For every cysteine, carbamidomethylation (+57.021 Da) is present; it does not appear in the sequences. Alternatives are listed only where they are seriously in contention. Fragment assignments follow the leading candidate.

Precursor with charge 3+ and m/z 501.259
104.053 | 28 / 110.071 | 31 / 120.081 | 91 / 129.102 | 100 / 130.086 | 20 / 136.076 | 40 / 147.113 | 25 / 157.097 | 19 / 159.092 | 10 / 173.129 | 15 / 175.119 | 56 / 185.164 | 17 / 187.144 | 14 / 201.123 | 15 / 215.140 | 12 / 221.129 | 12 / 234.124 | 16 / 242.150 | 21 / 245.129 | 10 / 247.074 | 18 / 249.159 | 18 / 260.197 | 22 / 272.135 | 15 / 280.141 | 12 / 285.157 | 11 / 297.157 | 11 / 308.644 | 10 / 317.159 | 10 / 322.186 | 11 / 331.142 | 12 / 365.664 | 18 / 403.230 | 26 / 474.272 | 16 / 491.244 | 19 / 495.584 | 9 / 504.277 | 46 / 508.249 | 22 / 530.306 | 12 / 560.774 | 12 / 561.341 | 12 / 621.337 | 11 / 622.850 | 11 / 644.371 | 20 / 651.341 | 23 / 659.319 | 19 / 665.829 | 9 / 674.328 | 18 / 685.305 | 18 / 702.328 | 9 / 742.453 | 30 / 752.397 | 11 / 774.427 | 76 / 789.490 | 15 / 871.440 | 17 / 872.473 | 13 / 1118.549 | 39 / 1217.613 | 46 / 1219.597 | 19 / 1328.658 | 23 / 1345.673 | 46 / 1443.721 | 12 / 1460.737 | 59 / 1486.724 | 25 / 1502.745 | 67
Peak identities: imm(F) 120.081, y1 175.119, y4 504.277, imm(H) 110.071, y3 403.230, y5 651.341, b5 508.249, y2-H2O 272.135, b3 280.141, y6 752.397, b6 621.337, int AHL 322.186, precursor-NH3 3+ 495.584
Putative IDs: {"AAHLDIETFTLDR": "99%"}
Elemental formula: C66H104N18O22; Share of listed intensity explained: 24%; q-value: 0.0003; Protein's organism: Nematostella vectensis; Measured neutral mass: 1500.755 Da

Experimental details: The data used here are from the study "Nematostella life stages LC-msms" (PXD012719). Organism(s): Nematostella vectensis. Digest: trypsin. Data were collected on Q Exactive. Charge deconvolution was applied to those fragments whose charge was readable.